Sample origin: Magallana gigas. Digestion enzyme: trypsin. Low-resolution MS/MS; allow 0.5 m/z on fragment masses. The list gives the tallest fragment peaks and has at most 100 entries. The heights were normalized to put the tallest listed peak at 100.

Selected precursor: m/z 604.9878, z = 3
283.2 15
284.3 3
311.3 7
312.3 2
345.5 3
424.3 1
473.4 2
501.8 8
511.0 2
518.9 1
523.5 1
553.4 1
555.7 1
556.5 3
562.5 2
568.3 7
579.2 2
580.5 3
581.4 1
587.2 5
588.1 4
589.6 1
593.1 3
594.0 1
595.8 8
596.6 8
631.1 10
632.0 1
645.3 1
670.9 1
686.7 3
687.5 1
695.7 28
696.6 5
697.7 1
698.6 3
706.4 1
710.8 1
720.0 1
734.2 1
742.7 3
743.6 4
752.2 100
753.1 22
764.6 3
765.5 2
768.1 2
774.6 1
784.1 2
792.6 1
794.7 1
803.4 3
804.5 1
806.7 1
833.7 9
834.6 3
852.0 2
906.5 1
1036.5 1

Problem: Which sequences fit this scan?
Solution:
1. FYIETNLKDTDAVKR (prob. 99%)

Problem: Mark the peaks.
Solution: 473.4 -> y4, 580.5 -> y10++, 631.1 -> y11++, 695.7 -> y12++, 752.2 -> y13++, 501.8 -> y13+++, 833.7 -> y14++, 311.3 -> b2, 283.2 -> a2

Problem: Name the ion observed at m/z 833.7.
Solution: The ion y14++ accounts for m/z 833.7: the last 14 residues (YIETNLKDTDAVKR), charge 2+.

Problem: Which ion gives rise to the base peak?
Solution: The signal at m/z 752.2 corresponds to y13++, namely the last 13 residues (IETNLKDTDAVKR), charge 2+.

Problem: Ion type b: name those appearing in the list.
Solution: b2.

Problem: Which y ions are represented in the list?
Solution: y4, y10, y11, y12, y13 and y14.